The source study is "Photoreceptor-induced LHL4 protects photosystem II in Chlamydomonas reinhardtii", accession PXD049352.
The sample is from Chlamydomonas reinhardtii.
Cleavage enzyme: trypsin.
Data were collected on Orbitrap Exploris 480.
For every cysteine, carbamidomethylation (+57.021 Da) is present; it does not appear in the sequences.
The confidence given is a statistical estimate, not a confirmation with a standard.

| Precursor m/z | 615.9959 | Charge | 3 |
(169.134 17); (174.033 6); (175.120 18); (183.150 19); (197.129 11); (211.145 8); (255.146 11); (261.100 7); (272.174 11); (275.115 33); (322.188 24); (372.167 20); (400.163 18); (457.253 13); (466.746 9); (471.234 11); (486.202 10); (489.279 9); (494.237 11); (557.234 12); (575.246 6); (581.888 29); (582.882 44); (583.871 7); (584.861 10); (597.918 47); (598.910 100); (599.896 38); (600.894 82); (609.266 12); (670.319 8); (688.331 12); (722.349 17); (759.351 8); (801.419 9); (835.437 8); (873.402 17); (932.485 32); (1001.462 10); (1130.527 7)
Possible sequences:
1. EGGPYAILLPLIDGDFR, secure
Precursor mass error: -0.7 ppm
Intensity explained: 24%
Bond coverage: 10 of 16
Precursor neutral mass: 1844.966 Da
Stretches of unproven order: E1-A6, G14-D15
Fragment matches: 175.120 y1+; 322.188 y2+; 466.746 y8++; 486.202 b5-H2O+; 494.237 y4+; 557.234 b6-H2O+; 575.246 b6+; 609.266 y5+; 670.319 b7-H2O+; 688.331 b7+; 722.349 y6+; 801.419 b8+; 835.437 y7+; 932.485 y8+